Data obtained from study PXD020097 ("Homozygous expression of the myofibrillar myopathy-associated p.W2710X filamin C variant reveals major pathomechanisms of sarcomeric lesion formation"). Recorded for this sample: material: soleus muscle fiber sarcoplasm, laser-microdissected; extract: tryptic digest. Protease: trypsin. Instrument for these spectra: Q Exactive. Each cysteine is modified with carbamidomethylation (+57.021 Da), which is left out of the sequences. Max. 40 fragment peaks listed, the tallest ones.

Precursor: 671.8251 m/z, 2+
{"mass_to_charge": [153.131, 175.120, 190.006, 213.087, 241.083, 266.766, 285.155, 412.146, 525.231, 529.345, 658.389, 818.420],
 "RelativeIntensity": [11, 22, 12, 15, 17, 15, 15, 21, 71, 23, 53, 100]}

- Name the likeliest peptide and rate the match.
  [-17.0265]-QEGNLCELQIR (high, 99%)

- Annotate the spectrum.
  175.120 is y_1, 213.087 is a_2, 241.083 is b_2, 285.155 is internal GNL, 412.146 is b_4, 525.231 is b_5, 529.345 is y_4, 658.389 is y_5, 818.420 is y_6